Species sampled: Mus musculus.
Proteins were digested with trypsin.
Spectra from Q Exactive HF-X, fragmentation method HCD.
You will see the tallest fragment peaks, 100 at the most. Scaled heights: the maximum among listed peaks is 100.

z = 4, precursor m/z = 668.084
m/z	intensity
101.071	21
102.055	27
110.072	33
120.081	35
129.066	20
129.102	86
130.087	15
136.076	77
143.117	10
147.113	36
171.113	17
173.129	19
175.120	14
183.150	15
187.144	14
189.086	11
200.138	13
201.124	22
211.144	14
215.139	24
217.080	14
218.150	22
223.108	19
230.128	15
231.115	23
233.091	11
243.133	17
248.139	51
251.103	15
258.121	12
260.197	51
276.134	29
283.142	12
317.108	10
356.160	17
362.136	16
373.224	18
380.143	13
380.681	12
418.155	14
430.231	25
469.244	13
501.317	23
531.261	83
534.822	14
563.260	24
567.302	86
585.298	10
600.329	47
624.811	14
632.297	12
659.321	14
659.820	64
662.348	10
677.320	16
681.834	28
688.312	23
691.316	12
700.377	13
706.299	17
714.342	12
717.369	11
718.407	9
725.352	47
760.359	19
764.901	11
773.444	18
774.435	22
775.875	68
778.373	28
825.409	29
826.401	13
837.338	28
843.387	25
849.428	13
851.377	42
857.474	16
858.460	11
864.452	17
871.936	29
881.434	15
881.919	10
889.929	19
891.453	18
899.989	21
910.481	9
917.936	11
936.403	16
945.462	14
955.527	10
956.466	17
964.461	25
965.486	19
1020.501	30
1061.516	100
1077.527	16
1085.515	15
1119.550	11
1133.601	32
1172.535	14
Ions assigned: [(175.120, "y1"), (373.224, "y3"), (501.317, "y4"), (864.452, "y7"), (965.486, "y8"), (1133.601, "y10"), (567.302, "y10++"), (624.811, "y11++"), (681.834, "y12++"), (725.352, "y13++"), (775.875, "y14++"), (825.409, "y15++"), (889.929, "y16++"), (200.138, "b2"), (677.320, "b6"), (778.373, "b7"), (891.453, "b8"), (1020.501, "b9"), (1119.550, "b10"), (881.434, "y16-NH3++"), (531.261, "b5-H2O"), (659.321, "b6-H2O"), (760.359, "b7-H2O"), (380.681, "b7-H2O++"), (317.108, "internal SND"), (418.155, "internal TSND"), (101.071, "Imm-Q"), (102.055, "Imm-E"), (120.081, "Imm-F")]
What it could be:
1) AKSDFQTLEVTSNDPATFTDKPTR (very high)
Modified residues: none
Formula: C115H181N31O42
Calculated mass: 2668.2980 Da
Explained intensity: 33%
From protein: Platelet endothelial cell adhesion molecule (Pecam1, Q08481)
Location: 436-459
Precursor neutral mass: 2668.307 Da
Order taken from the database: A1-K2, S3-Q6, P15-A16, F18-D20, P22-T23